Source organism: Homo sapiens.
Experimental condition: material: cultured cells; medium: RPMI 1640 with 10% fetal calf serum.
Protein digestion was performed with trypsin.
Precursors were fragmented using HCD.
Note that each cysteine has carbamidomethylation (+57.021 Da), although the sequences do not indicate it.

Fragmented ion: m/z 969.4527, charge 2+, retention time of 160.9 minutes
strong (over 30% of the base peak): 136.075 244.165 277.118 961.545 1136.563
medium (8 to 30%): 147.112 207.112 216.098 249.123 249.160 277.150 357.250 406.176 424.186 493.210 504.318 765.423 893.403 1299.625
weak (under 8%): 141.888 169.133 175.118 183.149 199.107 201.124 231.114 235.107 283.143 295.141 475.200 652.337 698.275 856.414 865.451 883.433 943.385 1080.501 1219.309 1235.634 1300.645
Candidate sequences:
1) EFFSQYGDVM[Oxidation]DVFIPK	very strong, 99%
PTMs: oxidation on M10
Monoisotopic mass: 1936.8917 Da
Backbone bonds with an ion: 9 of 15
Neutral mass: 1936.891 Da
Order taken from the database: E1-F2, S4-Q5, G7-V9, M10-V12
Peak assignments: 136.075 imm. Y, 147.112 y1, 207.112 FS-CO internal, 216.098 SQ internal, 235.107 FS internal, 244.165 y2, 249.123 a2, 277.118 b2, 295.141 FF internal, 357.250 y3, 406.176 b3-H2O, 424.186 b3, 493.210 b4-H2O, 504.318 y4, 865.451 y7, 1136.563 y10, 1235.634 y11-CH4SO, 1299.625 y11